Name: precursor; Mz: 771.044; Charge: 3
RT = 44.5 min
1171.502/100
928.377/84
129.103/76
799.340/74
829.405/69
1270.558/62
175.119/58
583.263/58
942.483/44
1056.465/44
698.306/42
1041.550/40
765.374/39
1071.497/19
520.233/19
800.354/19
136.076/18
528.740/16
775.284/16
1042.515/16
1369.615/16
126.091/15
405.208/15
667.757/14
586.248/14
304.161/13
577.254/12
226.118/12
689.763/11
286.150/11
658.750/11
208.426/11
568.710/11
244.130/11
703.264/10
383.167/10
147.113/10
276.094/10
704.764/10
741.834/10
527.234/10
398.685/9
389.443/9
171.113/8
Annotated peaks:
| m/z | ion |
|---|---|
| 136.08 | immonium Y |
| 171.11 | b1 |
| 175.12 | y1 |
| 244.13 | DK internal |
| 520.23 | y8-NH3++ |
| 528.74 | y8++ |
| 577.25 | y9-H2O++ |
| 583.26 | y4 |
| 586.25 | y9++ |
| 698.31 | y5 |
| 765.37 | prec-NH3+++ |
| 799.34 | y6 |
| 829.41 | b8 |
| 928.38 | y7 |
| 942.48 | b9 |
| 1041.55 | b10 |
| 1042.52 | y18++ |
| 1056.47 | y8 |
| 1171.50 | y9 |
| 1270.56 | y10 |
| 1369.62 | y11 |
Call: [+42.0106]-KGGDQTSLLVVDKETDNMYR
ID confidence: low, 50%
Neutral mass: 2310.110 Da

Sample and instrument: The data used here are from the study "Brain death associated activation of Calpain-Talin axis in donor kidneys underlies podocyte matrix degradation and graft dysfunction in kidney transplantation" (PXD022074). Sampled organism(s): Homo sapiens. Biopsies homogenised in RIPA with inhibitors; pools of five per outcome separated by SDS-PAGE, lanes cut into horizontal slices, in-gel reduction, alkylation and trypsin digestion; nano-UHPLC-MS/MS on Q Exactive HF, label-free. Conditions of this sample: run type: fraction series; material: kidney cortex biopsy, pooled; fraction: gel slice 11. Enzyme used for proteolysis: trypsin. Which instrument? Q Exactive HF.